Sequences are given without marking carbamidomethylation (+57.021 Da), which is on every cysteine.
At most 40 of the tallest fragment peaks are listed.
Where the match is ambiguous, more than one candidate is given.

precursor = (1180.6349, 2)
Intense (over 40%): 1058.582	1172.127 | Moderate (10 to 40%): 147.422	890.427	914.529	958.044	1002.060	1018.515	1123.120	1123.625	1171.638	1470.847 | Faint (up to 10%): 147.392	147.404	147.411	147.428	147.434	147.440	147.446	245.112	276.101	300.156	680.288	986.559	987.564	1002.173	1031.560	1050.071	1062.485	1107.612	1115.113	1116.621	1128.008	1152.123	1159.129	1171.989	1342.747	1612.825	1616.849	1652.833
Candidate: DIAVFAKQIRAEKPLFSSNPE
Certainty: 0.90
Competing matches: -
Mods: none; Molecular formula: C107H170N28O32; Precursor error: +0.7 ppm; Cleavages seen: 9 of 20; Measured neutral mass: 2359.255 Da; Order taken from the database: I2-A3, V4-I9, R10-E12, P14-L15, S18-N19, P20-E21
Interpreted peaks:
245.112 y(2)
680.288 y(6)
890.427 y(8)
1018.515 y(9)
1123.120 y(20)++
300.156 b(3)
986.559 b(9)
1342.747 b(12)
1470.847 b(13)
914.529 b(16)++
958.044 b(17)++
1058.582 b(19)++
1050.071 b(19)-NH3++
1171.638 precursor-H2O++
1172.127 precursor-NH3++
987.564 b(9) 13C
1123.625 y(20)++ 13C

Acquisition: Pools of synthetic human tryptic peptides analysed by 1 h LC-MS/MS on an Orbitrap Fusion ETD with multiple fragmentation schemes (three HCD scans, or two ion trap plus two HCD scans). The method of fragmentation was HCD. Material: synthetic peptides.